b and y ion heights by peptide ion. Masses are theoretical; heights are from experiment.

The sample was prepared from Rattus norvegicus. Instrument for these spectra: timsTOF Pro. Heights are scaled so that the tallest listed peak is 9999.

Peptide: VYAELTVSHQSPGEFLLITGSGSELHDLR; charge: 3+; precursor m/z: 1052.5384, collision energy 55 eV
[263.139 4621] [b2], [288.203 7802] [y2], [403.230 5151] [y3], [435.227 4016] [y7²⁺], [463.219 3332] [b4],
[540.289 5000] [y4], [586.289 5908] [y11²⁺], [642.831 5302] [y12²⁺], [653.373 985] [y5], [677.350 3408] [b6],
[749.862 6440] [b14²⁺], [755.915 6513] [y14²⁺], [776.419 8183] [b7], [782.416 1061] [y6], [823.396 9999] [b15²⁺],
[869.448 2424] [y7], [879.938 4545] [b16²⁺], [926.469 4545] [y8], [936.481 4243] [b17²⁺], [1000.510 3257] [b9],
[1013.501 2348] [y9], [1014.523 2197] [y19²⁺], [1043.546 833] [b19²⁺], [1070.522 3484] [y10], [1171.570 8334] [y11],
[1190.598 2197] [y22²⁺], [1215.600 5229] [b11], [1240.132 3332] [y23²⁺], [1284.654 3029] [y12], [1397.738 4924] [y13],
[1498.717 2878] [b14], [1657.891 4621] [y15]

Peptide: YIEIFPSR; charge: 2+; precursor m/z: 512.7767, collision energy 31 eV
[277.155 8153] [b2], [359.204 4538] [y3], [406.197 8510] [b3], [506.272 6030] [y4], [519.281 5600] [b4],
[619.356 8012] [y5], [748.399 9999] [y6], [850.435 4751] [b7], [861.483 5673] [y7]

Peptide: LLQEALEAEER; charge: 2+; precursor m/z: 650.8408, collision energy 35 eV
[304.162 9999] [y2], [355.234 5331] [b3], [433.204 1099] [y3], [484.277 3022] [b4], [504.241 4834] [y4],
[555.314 3405] [b5], [633.284 3735] [y5], [746.368 3186] [y6], [817.405 6650] [y7], [868.477 2693] [b8],
[946.448 5771] [y8], [1074.506 3571] [y9]

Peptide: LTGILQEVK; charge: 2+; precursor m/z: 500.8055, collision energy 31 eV
[375.224 4113] [y3], [385.245 4240] [b4], [503.282 3481] [y4], [616.366 9999] [y5], [729.451 3100] [y6],
[786.472 4367] [y7], [887.520 3986] [y8]

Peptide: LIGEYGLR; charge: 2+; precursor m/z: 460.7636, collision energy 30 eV
[227.175 441] [b2], [284.197 458] [b3], [288.203 296] [y2], [345.224 904] [y3], [508.288 1033] [y4],
[633.324 223] [b6], [637.330 313] [y5], [694.352 9999] [y6], [807.436 1568] [y7]

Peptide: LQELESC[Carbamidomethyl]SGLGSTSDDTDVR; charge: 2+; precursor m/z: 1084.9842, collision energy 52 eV
[274.187 9999] [y2], [371.193 6264] [b3], [484.277 7270] [b4], [605.289 4343] [y5], [613.319 5654] [b5],
[700.351 7372] [b6], [807.348 3029] [y7], [860.382 7172] [b7], [908.396 2827] [y8], [947.414 5654] [b8],
[995.428 7070] [y9], [1004.435 7880] [b9], [1052.449 4545] [y10], [1117.519 8183] [b10], [1174.541 4243] [b11],
[1309.587 5048] [y13]

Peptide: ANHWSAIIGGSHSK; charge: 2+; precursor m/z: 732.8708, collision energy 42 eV
[323.146 6259] [b3], [371.204 4819] [y3], [458.236 3310] [y4], [509.226 5468] [b4], [515.257 4028] [y5],
[572.279 9999] [y6], [596.258 5541] [b5], [667.295 1655] [b6], [685.363 7123] [y7], [780.379 3452] [b7],
[798.447 5610] [y8], [869.484 4604] [y9], [893.463 2158] [b8], [950.484 2949] [b9], [956.516 6762] [y10],
[1094.538 5756] [b11], [1142.595 4460] [y11], [1231.597 792] [b12]

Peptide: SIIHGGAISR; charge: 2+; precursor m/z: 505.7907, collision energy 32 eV
[451.266 1197] [b4], [503.294 3630] [y5], [560.315 9999] [y6], [697.374 1583] [y7], [810.458 1621] [y8]

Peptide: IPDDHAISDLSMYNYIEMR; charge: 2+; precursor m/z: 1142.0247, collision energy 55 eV
[306.159 9999] [y2], [578.257 5663] [b5], [649.294 6865] [b6], [762.378 6264] [b7], [825.392 8315] [y6],
[849.410 5180] [b8], [964.437 8676] [b9], [988.456 4938] [y7], [1077.521 7470] [b10], [1119.496 6386] [y8],
[1164.553 1326] [b11], [1295.594 3493] [b12], [1521.671 3613] [y12]

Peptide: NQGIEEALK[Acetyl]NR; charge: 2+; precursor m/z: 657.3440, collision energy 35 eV
[243.109 4253] [b2], [289.162 1642] [y2], [300.130 5512] [b3], [413.214 2405] [b4], [459.267 6332] [y3],
[542.257 1612] [b5], [572.352 4604] [y4], [643.389 9149] [y5], [671.299 1114] [b6], [742.337 2141] [b7],
[772.431 4458] [y6], [855.421 2112] [b8], [901.474 9999] [y7], [1014.558 1583] [y8], [1025.526 879] [b9],
[1071.579 5629] [y9], [1199.638 1290] [y10]

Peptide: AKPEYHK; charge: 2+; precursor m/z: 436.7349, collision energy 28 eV
[200.139 3547] [b2], [284.172 2661] [y2], [447.235 4274] [y3], [576.278 2057] [y4], [589.298 2863] [b5],
[673.330 9999] [y5], [726.357 1693] [b6]

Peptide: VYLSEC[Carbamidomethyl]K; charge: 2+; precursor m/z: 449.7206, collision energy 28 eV
[263.139 2961] [b2], [307.143 7533] [y2], [436.186 3847] [y3], [523.218 8651] [y4], [636.302 9311] [y5],
[752.328 2040] [b6], [799.365 9999] [y6]

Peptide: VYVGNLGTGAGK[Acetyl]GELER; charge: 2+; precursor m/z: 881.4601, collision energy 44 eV
[263.139 3005] [b2], [362.207 3366] [b3], [417.246 3161] [y3], [419.229 2798] [b4], [533.272 3730] [b5],
[546.288 3366] [y4], [603.310 5234] [y5], [646.356 7514] [b6], [703.377 2746] [b7], [773.415 3523] [y6],
[804.425 2124] [b8], [830.437 8393] [y7], [861.446 2073] [b9], [901.474 2280] [y8], [932.484 2539] [b10],
[958.495 4973] [y9], [989.505 2590] [b11], [1059.543 6581] [y10], [1116.564 9999] [y11], [1159.611 2590] [b12],
[1229.648 5078] [y12], [1343.691 2331] [y13], [1345.675 2073] [b14], [1400.713 2020] [y14], [1458.759 1761] [b15],
[1499.781 2849] [y15]